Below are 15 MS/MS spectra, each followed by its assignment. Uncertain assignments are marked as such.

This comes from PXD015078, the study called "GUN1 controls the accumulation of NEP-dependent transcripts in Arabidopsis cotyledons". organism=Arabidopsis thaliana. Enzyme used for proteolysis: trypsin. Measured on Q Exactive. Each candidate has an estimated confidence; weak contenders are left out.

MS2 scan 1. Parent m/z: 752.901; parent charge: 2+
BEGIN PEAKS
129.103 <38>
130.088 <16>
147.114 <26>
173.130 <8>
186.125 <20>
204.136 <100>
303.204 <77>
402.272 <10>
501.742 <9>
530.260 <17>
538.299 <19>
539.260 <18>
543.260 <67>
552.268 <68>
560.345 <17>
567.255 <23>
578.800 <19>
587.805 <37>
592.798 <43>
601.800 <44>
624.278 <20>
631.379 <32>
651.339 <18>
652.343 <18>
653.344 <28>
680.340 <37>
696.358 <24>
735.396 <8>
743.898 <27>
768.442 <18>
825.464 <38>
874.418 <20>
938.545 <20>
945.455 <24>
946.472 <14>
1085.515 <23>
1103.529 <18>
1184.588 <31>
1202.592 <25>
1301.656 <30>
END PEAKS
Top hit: LSGGDHIH(+57.02)AGTVVGK (0.90)
PTMs: carbamidomethylation on H8 | Chemical formula: C64H105N21O21 | Matched intensity: 86%
Explained peaks:
- y1-18, 129.103
- y1-17, 130.088
- y1, 147.114
- a2, 173.130
- y2-18, 186.125
- y2, 204.136
- y3, 303.204
- y4, 402.272
- b10^2+, 501.742
- y10^2+, 538.299
- a6, 539.260
- b11-18^2+, 543.260
- b11^2+, 552.268
- y6, 560.345
- b6, 567.255
- b12-18^2+, 592.798
- b12^2+, 601.800
- y7, 631.379
- b13^2+, 651.339
- a7, 652.343
- b7, 680.340
- y14^2+, 696.358
- parent-18^2+, 743.898
- y8, 825.464
- b8, 874.418
- y9, 938.545
- b9, 945.455
- b11-18, 1085.515
- b11, 1103.529
- b12-18, 1184.588
- b12, 1202.592
- b13, 1301.656

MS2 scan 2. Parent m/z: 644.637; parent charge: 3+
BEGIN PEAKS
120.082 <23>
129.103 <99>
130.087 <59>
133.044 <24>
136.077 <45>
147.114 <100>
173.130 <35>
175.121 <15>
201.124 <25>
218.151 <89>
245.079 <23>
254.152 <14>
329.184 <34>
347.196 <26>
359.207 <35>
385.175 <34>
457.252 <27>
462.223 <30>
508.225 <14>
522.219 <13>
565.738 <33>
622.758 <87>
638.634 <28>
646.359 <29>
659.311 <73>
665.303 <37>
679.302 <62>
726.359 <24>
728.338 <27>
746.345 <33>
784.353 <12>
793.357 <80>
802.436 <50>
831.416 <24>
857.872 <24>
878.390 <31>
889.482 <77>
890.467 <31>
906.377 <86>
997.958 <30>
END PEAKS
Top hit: M(+15.99)T(-18.01)IISDSC(+57.02)HSGGLIDEAK (0.45); else M(+15.99)TIISD(-18.01)SC(+57.02)HSGGLIDEAK (0.20); else M(+15.99)TIIS(-18.01)DSC(+57.02)HSGGLIDEAK (0.15); else M(+15.99)TIISDS(-18.01)C(+57.02)HSGGLIDEAK (0.10)
Too few site-determining ions to place the modification firmly.
Explained peaks for the leading candidate:
- y1-18, 129.103
- y1-17, 130.087
- imm(C(cam)), 133.044
- y1, 147.114
- y2-17, 201.124
- y2, 218.151
- int(DE), 245.079
- y3-18, 329.184
- y3, 347.196
- b4, 457.252
- y4, 462.223
- b9^2+, 522.219
- b10^2+, 565.738
- b12^2+, 622.758
- parent-18^3+, 638.634
- b6, 659.311
- b13^2+, 679.302
- b7-18, 728.338
- b7, 746.345
- b15-18^2+, 784.353
- b15^2+, 793.357
- y8, 802.436
- b16^2+, 857.872
- b8, 906.377

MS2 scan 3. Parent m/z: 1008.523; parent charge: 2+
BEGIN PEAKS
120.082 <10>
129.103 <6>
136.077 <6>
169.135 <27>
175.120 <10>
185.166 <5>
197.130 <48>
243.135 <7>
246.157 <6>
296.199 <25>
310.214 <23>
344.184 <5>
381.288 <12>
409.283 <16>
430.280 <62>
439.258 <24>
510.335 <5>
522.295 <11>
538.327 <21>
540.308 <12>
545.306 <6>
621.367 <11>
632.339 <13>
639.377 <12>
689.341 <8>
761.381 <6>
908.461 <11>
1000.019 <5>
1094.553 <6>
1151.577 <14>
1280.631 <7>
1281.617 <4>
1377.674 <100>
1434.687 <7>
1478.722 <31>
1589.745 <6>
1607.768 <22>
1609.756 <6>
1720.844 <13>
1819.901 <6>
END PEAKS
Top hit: VPVLETPEGSVFESN(+0.98)AIAR (0.99)
PTMs: deamidation on N15 | Chemical formula: C89H142N22O31 | Matched intensity: 93%
Explained peaks:
- imm(F), 120.082
- a2, 169.135
- y1, 175.120
- b2, 197.130
- int(LE), 243.135
- y2, 246.157
- b3, 296.199
- int(PVL), 310.214
- int(LET), 344.184
- a4, 381.288
- b4, 409.283
- y4, 430.280
- int(PVLE), 439.258
- a5, 510.335
- b5, 538.327
- int(PVLET), 540.308
- y5, 545.306
- b6-18, 621.367
- y6, 632.339
- b6, 639.377
- y13^2+, 689.341
- y7, 761.381
- y8, 908.461
- parent-17^2+, 1000.019
- y10, 1094.553
- y11, 1151.577
- y12, 1280.631
- y13, 1377.674
- y14, 1478.722
- y15-18, 1589.745
- y15, 1607.768
- y16, 1720.844
- y17, 1819.901

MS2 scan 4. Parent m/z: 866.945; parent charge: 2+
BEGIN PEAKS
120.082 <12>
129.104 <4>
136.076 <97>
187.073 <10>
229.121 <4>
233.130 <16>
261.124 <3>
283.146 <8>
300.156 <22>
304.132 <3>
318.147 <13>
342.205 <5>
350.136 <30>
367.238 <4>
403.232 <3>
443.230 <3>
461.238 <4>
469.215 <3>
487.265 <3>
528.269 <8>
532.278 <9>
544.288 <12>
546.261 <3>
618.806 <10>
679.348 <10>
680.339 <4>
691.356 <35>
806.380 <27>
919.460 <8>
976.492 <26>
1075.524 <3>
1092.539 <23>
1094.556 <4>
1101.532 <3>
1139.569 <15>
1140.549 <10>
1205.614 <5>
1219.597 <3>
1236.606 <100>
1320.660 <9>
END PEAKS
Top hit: ADLLDIN(+0.98)GQIFAEQGK (0.85)
PTMs: deamidation on N7 | Chemical formula: C76H121N19O27 | Matched intensity: 22%
Explained peaks:
- imm(F), 120.082
- y1-18, 129.104
- b2, 187.073
- b3, 300.156
- int(DLL), 342.205
- y4-18, 443.230
- y4, 461.238
- b5, 528.269
- y5, 532.278
- y6, 679.348
- y10-17, 1075.524
- y10, 1092.539
- y11, 1205.614
- y12, 1320.660

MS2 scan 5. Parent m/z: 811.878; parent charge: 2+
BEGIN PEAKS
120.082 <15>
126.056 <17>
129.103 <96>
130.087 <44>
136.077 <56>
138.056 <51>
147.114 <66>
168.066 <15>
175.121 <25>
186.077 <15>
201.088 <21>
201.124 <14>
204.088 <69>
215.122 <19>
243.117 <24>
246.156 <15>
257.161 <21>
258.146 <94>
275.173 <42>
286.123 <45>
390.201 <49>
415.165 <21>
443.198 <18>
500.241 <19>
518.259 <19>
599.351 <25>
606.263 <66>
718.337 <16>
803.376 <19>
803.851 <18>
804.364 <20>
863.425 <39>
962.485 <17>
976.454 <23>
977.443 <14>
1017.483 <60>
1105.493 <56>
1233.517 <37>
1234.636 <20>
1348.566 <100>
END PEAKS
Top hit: M(+15.99)LAE(-18.01)YPTTAEQDQK (0.60)
Explained peaks:
- y1-18, 129.103
- y1-17, 130.087
- imm(Y), 136.077
- y1, 147.114
- int(AE), 201.088
- b2-18, 243.117
- y2-18, 257.161
- y2-17, 258.146
- y2, 275.173
- y3, 390.201
- b4, 443.198
- int(PTTAE), 500.241
- y4, 518.259
- b5, 606.263
- y6, 718.337
- b7, 804.364
- b9, 976.454
- y9, 1017.483
- b10, 1105.493

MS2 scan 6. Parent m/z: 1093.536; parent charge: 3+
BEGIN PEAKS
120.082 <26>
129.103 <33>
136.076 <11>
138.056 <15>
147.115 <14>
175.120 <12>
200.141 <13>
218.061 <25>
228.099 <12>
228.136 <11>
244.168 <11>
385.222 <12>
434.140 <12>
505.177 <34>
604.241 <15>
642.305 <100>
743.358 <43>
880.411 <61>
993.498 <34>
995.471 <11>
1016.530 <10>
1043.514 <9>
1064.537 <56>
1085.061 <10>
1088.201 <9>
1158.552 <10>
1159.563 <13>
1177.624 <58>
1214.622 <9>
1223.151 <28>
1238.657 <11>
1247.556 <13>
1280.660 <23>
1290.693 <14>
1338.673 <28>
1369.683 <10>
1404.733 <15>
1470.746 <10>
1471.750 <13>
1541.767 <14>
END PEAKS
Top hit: GC(+57.02)TDAVDN(+0.98)GDKLTLGQDINILALHTPC(+57.02)HTK (0.90)
PTMs: carbamidomethylation on C2, deamidation on N8 and carbamidomethylation on C27 | Chemical formula: C137H224N40O49S2 | Matched intensity: 73%
Explained peaks:
- y1-18, 129.103
- y1, 147.115
- int(IN-28), 200.141
- b2, 218.061
- int(IN), 228.136
- y3, 385.222
- b4, 434.140
- b5, 505.177
- b6, 604.241
- y5, 642.305
- y6, 743.358
- y7, 880.411
- y8, 993.498
- y18^2+, 1016.530
- y9, 1064.537
- y10, 1177.624
- y22-17^2+, 1214.622
- y22^2+, 1223.151
- y23^2+, 1280.660
- y11, 1290.693
- y12, 1404.733
- y27-18^2+, 1471.750

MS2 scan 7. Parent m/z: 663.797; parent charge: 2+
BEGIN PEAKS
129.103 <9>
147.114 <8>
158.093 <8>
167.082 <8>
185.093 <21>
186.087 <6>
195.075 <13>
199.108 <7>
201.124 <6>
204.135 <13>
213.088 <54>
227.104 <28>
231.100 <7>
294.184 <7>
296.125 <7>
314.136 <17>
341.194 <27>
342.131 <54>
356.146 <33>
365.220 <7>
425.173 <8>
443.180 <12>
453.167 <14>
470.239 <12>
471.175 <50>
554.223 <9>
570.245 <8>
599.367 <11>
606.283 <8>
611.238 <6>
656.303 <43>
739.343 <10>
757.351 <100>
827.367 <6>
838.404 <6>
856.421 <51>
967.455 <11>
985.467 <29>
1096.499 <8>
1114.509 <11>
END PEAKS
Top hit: (+27.99)-SPEEVTGEEHGK (0.75); else S(+27.99)PEEVTGEEHGK (0.15)
Too few site-determining ions to place the modification firmly.
Explained peaks for the leading candidate:
- y1-18, 129.103
- y1, 147.114
- a2, 185.093
- b2-18, 195.075
- int(PE-28), 199.108
- int(VT), 201.124
- y2, 204.135
- b2, 213.088
- int(PE), 227.104
- a3, 314.136
- y3, 341.194
- b3, 342.131
- int(PEE), 356.146
- a4, 443.180
- b4-18, 453.167
- y4, 470.239
- b4, 471.175
- b5, 570.245
- y11^2+, 606.283
- y6, 656.303
- y7-18, 739.343
- y7, 757.351
- y8-18, 838.404
- y8, 856.421
- y9-18, 967.455
- y9, 985.467
- y10-18, 1096.499
- y10, 1114.509

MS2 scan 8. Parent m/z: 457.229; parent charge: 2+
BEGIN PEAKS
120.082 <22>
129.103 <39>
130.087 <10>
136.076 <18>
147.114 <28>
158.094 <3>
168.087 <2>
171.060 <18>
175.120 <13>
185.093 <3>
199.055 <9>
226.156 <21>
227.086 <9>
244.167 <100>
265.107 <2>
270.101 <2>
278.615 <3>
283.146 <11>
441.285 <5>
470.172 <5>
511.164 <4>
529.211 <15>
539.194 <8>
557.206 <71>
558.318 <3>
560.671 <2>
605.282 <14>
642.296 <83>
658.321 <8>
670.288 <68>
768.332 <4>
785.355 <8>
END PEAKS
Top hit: M(+15.99)PE(-18.01)NSIPK (0.65); else M(+15.99)PENS(-18.01)IPK (0.05)
Too few site-determining ions to place the modification firmly.
Explained peaks for the leading candidate:
- y1-18, 129.103
- y1-17, 130.087
- y1, 147.114
- y2-18, 226.156
- b2-18, 227.086
- y2, 244.167
- b4, 470.172
- a5, 529.211
- b5-18, 539.194
- b5, 557.206
- a6, 642.296
- b6, 670.288

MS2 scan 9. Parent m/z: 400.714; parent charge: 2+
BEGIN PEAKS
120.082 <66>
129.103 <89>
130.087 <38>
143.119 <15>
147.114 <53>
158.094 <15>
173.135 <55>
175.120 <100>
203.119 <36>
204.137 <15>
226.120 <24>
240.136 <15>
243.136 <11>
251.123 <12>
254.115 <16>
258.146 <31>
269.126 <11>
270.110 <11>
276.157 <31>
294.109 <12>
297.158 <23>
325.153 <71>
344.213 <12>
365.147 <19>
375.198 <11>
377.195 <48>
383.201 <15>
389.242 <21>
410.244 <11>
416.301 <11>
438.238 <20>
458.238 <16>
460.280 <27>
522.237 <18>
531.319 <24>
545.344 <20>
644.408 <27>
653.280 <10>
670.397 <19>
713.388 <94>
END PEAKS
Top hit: SQ(-17.03)AAALEK (0.70)
Explained peaks:
- y1-18, 129.103
- y1-17, 130.087
- y1, 147.114
- int(Q(-17.03)AA), 254.115
- y2-18, 258.146
- b3, 270.110
- y2, 276.157
- int(Q(-17.03)AAA), 325.153
- y3, 389.242
- y4, 460.280
- y5, 531.319
- y7, 713.388

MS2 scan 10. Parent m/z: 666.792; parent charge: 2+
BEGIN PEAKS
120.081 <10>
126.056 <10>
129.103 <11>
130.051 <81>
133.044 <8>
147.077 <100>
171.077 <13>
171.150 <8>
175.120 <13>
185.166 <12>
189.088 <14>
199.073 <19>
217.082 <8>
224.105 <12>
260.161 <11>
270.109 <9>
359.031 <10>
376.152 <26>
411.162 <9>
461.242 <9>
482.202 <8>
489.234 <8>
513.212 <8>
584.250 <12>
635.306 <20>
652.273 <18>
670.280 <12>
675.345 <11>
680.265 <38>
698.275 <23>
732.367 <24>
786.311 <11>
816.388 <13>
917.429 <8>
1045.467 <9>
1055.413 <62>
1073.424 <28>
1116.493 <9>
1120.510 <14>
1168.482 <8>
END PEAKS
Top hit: ESASDAHPYDIQ (0.85)
PTMs: none | Chemical formula: C56H81N15O23 | Matched intensity: 68%
Explained peaks:
- y1-17, 130.051
- y1, 147.077
- a2, 189.088
- b2-18, 199.073
- b2, 217.082
- y2, 260.161
- b3-18, 270.109
- int(PYD), 376.152
- int(SDAH), 411.162
- int(PYDI), 489.234
- int(HPYD), 513.212
- y5, 635.306
- a7, 670.280
- b7-18, 680.265
- b7, 698.275
- y9, 1045.467
- b10-18, 1055.413
- b10, 1073.424
- y10, 1116.493
- b11-18, 1168.482

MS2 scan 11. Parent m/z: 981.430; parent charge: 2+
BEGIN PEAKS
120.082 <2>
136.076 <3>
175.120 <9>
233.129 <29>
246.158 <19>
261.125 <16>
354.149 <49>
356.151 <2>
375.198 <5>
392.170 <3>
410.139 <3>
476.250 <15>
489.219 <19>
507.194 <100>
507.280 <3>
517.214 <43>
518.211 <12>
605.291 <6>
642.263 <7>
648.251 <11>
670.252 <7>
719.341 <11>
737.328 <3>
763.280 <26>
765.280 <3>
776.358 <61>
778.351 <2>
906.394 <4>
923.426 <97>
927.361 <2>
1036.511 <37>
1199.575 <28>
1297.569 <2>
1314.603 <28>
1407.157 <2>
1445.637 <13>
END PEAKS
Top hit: C(+39.99)LPYMDYIFGNETEAR (0.70)
Explained peaks:
- imm(F), 120.082
- imm(Y), 136.076
- y1, 175.120
- int(PY-28), 233.129
- y2, 246.158
- int(PY), 261.125
- b3, 354.149
- y3, 375.198
- int(YMD), 410.139
- y4, 476.250
- a4, 489.219
- int(PYMD), 507.194
- b4, 517.214
- y5, 605.291
- b5, 648.251
- y6, 719.341
- b6, 763.280
- y7, 776.358
- y8-17, 906.394
- y8, 923.426
- y9, 1036.511
- y10, 1199.575
- y11-17, 1297.569
- y11, 1314.603
- y12, 1445.637

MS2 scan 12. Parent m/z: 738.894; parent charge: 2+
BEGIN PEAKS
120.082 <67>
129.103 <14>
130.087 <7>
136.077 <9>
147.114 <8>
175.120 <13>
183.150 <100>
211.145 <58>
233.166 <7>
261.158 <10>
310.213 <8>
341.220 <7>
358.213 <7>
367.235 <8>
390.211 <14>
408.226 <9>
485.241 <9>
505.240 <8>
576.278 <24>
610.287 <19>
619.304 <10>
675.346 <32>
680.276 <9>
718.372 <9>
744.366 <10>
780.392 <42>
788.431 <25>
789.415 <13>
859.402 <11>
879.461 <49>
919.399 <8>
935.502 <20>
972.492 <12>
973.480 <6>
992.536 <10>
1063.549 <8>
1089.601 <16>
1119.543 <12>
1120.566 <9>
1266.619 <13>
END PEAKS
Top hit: (-18.01)-EYIPIVGISDFNK (0.70)
Explained peaks:
- imm(F), 120.082
- y1-18, 129.103
- y1-17, 130.087
- imm(Y), 136.077
- y1, 147.114
- y2, 261.158
- int(PIV), 310.213
- int(PIVG), 367.235
- y3, 408.226
- b4, 485.241
- y4-18, 505.240
- y5, 610.287
- y7, 780.392
- y8, 879.461
- y9, 992.536
- y10, 1089.601

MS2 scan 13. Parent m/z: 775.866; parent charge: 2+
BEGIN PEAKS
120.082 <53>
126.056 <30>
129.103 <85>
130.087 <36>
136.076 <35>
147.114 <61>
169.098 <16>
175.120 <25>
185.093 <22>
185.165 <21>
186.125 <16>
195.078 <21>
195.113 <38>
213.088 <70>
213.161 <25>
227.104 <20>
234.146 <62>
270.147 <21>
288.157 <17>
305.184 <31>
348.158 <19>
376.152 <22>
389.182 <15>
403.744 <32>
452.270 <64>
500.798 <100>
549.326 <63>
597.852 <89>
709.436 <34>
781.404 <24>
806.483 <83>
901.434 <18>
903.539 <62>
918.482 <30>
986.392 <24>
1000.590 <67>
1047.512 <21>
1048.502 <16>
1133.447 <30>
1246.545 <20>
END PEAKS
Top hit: S(+27.99)PYQEHTDFLASK (0.50); else (+27.99)-SPYQEHTDFLASK (0.35)
Too few site-determining ions to place the modification firmly.
Explained peaks for the leading candidate:
- imm(F), 120.082
- y1-18, 129.103
- y1-17, 130.087
- imm(Y), 136.076
- y1, 147.114
- a2, 185.093
- b2-18, 195.078
- b2, 213.088
- y2, 234.146
- y3-17, 288.157
- y3, 305.184
- a3, 348.158
- b3, 376.152
- int(PYQ), 389.182
- y7, 781.404
- y8-17, 901.434
- y8, 918.482
- b8, 986.392
- y9, 1047.512
- b9, 1133.447
- b10, 1246.545

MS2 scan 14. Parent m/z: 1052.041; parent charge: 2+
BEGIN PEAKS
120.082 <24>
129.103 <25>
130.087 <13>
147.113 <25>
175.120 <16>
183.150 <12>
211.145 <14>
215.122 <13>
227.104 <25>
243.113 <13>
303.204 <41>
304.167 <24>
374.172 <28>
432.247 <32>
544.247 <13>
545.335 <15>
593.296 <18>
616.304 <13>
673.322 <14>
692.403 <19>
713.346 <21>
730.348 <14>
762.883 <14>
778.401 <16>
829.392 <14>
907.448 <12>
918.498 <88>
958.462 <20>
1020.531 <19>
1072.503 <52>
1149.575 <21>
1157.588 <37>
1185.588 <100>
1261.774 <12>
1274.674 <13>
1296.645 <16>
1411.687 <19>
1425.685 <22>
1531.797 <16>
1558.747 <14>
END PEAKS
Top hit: M(+15.99)LSE(-18.01)IGTVENIPEFIEGVK (0.40); else M(+15.99)LS(-18.01)EIGTVENIPEFIEGVK (0.35)
Too few site-determining ions to place the modification firmly.
Explained peaks for the leading candidate:
- imm(F), 120.082
- y1-18, 129.103
- y1-17, 130.087
- y1, 147.113
- int(IP-28), 183.150
- int(IP), 211.145
- int(PE), 227.104
- y3, 303.204
- int(PEF), 374.172
- y4, 432.247
- y5, 545.335
- int(PEFIE), 616.304
- int(PEFIEG), 673.322
- y6, 692.403
- b7, 730.348
- y8, 918.498
- b9, 958.462
- b10, 1072.503
- a11, 1157.588
- b11, 1185.588
- y11, 1274.674
- b13, 1411.687
- y14, 1531.797
- b14, 1558.747

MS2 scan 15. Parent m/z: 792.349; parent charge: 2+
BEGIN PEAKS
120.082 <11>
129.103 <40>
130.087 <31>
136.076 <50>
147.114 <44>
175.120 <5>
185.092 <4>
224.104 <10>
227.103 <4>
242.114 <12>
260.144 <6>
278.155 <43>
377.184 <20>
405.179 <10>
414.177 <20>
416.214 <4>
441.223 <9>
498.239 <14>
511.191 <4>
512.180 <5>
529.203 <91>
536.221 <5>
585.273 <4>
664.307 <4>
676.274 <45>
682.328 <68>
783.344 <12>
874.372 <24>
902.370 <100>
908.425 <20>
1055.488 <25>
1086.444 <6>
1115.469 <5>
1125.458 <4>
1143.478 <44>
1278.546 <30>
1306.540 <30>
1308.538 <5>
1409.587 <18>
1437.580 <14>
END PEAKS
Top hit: (+27.99)-RNDDFPEPSGYMK (0.85)
PTMs: formylation on the N-terminus | Chemical formula: C68H98N18O24S | Matched intensity: 95%
Explained peaks:
- imm(F), 120.082
- y1-18, 129.103
- y1-17, 130.087
- imm(Y), 136.076
- y1, 147.114
- int(PS), 185.092
- int(PSG-18), 224.104
- int(PE), 227.103
- int(PSG), 242.114
- y2-18, 260.144
- y2, 278.155
- int(PSGY), 405.179
- b3, 414.177
- y3, 441.223
- y4, 498.239
- b4-18, 511.191
- b4-17, 512.180
- b4, 529.203
- int(PSGYM), 536.221
- y5, 585.273
- b5, 676.274
- y6, 682.328
- parent-18^2+, 783.344
- a7, 874.372
- b7, 902.370
- y8, 908.425
- y9, 1055.488
- b10-18, 1125.458
- b10, 1143.478
- a11, 1278.546
- b11, 1306.540
- a12, 1409.587
- b12, 1437.580